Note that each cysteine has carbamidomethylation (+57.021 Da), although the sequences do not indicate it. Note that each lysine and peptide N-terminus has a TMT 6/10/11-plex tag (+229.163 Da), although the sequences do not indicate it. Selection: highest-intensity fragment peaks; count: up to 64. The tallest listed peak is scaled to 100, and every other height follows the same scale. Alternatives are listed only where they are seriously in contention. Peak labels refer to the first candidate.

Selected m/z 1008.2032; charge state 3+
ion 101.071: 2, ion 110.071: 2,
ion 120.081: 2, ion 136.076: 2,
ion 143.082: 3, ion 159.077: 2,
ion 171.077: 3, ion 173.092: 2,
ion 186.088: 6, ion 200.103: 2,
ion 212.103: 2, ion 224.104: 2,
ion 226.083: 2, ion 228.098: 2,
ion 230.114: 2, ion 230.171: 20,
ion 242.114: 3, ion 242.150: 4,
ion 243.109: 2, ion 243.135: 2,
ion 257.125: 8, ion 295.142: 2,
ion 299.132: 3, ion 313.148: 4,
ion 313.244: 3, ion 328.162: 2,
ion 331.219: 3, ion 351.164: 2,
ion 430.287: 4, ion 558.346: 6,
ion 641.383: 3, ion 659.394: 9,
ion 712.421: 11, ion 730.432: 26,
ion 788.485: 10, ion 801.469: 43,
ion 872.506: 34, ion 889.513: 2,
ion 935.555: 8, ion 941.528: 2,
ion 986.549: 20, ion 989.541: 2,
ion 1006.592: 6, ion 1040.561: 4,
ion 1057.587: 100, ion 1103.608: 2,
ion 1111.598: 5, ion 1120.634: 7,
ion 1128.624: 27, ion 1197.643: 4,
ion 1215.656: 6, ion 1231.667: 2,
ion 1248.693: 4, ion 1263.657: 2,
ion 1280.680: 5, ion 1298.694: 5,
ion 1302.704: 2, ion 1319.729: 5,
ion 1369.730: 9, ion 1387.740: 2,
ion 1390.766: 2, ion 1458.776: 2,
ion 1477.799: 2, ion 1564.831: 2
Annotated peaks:
788.49 y5
935.56 y6 +F
1006.59 y7 +A
1120.63 y8 +N
1248.69 y9 +Q
1319.73 y10 +A
1390.77 y11 +A
1477.80 y12 +S
1564.83 y13 +S
331.22 b1 +T
430.29 b2 +V
558.35 b3 +Q
659.39 b4 +T
730.43 b5 +A
801.47 b6 +A
872.51 b7 +A
986.55 b8 +N
1057.59 b9 +A
1128.62 b10 +A
1215.66 b11 +S
1387.74 b13 +TA
1458.78 b14 +A
242.15 y2-H2O
243.14 y2-NH3
1103.61 y8-NH3
1231.67 y9-NH3
1302.70 y10-NH3
641.38 b4-H2O
712.42 b5-H2O
1040.56 b9-NH3
1111.60 b10-NH3
1197.64 b11-H2O
1298.69 b12-H2O
1369.73 b13-H2O
143.08 int(AA)
159.08 int(AS)
173.09 int(TA)
186.09 int(AN)
200.10 int(AQ)
212.10 int(QT-H2O)
230.11 int(QT)
243.11 int(QN)
257.13 int(AAN)
328.16 int(AAAN)
101.07 imm. Q
120.08 imm. F
230.17 whole tag
Top candidate: TVQTAAANAASTAASSAAQNAFKGNQI
How sure: firm, 99%
Precursor error: -0.2 ppm
Intensity explained: 91%
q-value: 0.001
Protein: Secretory carrier-associated membrane protein 1 (SCAMP1, O15126)
Taxon: Homo sapiens

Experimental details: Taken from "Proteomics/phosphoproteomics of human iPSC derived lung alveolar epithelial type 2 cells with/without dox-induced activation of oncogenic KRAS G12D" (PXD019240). Sample origin: Homo sapiens. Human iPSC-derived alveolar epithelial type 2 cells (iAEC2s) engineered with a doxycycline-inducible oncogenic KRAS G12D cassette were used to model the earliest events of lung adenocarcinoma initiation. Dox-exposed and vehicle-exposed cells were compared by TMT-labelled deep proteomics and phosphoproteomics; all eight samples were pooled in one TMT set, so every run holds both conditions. Conditions of this sample: strain: iPSC line with NKX2-1 GFP and SFTPC tdTomato reporters; material: iPSC-derived alveolar epithelial type 2 cells; genotype: doxycycline-inducible KRAS G12D in AAVS1; extract: whole proteome; tmt mix: doxycycline vs vehicle. The sample was digested using trypsin. Instrument used: Q Exactive HF-X. Fragment peaks have been charge-reduced to 1+ wherever their charge could be determined.